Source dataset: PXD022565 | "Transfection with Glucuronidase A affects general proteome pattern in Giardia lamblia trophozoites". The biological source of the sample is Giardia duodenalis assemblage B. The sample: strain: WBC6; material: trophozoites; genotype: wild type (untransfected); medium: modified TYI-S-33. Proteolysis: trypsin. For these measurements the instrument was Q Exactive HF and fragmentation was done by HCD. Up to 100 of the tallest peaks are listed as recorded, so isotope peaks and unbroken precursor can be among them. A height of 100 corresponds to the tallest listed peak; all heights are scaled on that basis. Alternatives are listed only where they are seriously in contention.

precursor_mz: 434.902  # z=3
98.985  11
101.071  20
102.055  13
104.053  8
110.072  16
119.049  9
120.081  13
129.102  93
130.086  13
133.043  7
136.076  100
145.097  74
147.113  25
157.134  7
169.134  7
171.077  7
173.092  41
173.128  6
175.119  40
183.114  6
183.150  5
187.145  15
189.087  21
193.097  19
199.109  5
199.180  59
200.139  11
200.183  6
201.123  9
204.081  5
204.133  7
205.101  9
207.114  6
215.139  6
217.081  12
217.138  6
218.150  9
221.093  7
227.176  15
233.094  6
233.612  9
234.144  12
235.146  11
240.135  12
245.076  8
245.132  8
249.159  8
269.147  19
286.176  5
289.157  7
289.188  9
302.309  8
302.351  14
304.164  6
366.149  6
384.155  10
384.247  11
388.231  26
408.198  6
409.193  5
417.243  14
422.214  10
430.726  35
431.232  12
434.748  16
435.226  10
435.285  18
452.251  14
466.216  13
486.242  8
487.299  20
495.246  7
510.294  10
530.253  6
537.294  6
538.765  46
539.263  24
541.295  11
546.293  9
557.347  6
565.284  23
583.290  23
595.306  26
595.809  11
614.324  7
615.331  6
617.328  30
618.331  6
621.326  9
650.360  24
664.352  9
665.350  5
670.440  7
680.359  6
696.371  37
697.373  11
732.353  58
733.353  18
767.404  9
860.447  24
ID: ILSEKDAELER
Assignment confidence: very strong
Modifications: none; Bonds covered: 10 of 10; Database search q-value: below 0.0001; Order not shown by the fragments: none
Interpreted peaks: 175.12 = y1, 304.16 = y2, 417.24 = y3, 546.29 = y4, 617.33 = y5, 732.35 = y6, 860.45 = y7, 430.73 = y7²⁺, 495.25 = y8²⁺, 538.77 = y9²⁺, 595.31 = y10²⁺, 227.18 = b2, 286.18 = b5²⁺, 422.21 = y7-NH3²⁺, 486.24 = y8-H2O²⁺, 530.25 = y9-NH3²⁺, 199.18 = a2, 102.06 = imm E, 200.18 = a2+i, 431.23 = y7²⁺+i, 539.26 = y9²⁺+i, 595.81 = y10²⁺+i, 618.33 = y5+i, 733.35 = y6+i
Probably co-isolated: GYYVVGGR (2+), giving 221.09 = b2, 384.16 = b3, 388.23 = y4, 487.30 = y5, 650.36 = y6